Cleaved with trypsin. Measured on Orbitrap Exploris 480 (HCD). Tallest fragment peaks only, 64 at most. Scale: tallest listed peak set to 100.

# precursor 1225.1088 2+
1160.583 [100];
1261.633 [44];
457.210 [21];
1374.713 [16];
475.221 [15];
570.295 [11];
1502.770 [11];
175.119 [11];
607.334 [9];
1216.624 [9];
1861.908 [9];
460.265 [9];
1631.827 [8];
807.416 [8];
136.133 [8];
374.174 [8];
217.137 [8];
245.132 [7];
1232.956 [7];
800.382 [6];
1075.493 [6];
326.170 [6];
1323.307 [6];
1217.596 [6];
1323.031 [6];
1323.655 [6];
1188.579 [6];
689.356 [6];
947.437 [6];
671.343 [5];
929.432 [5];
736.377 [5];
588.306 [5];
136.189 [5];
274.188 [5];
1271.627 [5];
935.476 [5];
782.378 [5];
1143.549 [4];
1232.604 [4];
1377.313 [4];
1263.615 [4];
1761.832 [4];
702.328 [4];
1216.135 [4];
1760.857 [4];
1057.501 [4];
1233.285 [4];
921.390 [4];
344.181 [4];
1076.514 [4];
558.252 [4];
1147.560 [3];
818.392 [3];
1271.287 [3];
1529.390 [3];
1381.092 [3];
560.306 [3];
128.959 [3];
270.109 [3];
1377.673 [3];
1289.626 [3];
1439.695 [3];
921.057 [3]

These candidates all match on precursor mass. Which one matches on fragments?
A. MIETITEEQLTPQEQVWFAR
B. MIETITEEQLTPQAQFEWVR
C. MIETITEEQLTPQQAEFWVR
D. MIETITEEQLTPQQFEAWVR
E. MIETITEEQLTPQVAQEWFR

Option: C; peptide: MIETITEEQLTPQQAEFWVR. b and y ions matched to peaks: 19 for A, 22 for B, 24 for C, 22 for D and 19 for E.

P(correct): 99%
Ion assignments:
y(1)+ 175.12
a(2)+ 217.14
b(2)+ 245.13
y(2)+ 274.19
internal IET-H2O 326.17
internal IET 344.18
b(3)+ 374.17
b(4)-H2O+ 457.21
y(3)+ 460.27
b(4)+ 475.22
b(5)-H2O+ 570.30
b(5)+ 588.31
y(4)+ 607.33
b(6)-H2O+ 671.34
b(6)+ 689.36
y(5)+ 736.38
b(7)-H2O+ 800.38
y(6)+ 807.42
b(7)+ 818.39
b(8)-H2O+ 929.43
y(7)+ 935.48
b(8)+ 947.44
b(9)+ 1075.49
y(9)-NH3+ 1143.55
y(9)+ 1160.58
b(10)+ 1188.58
y(10)+ 1261.63
b(11)-H2O+ 1271.63
b(11)+ 1289.63
y(11)+ 1374.71
y(12)+ 1502.77
y(13)+ 1631.83
y(14)+ 1760.86
y(15)+ 1861.91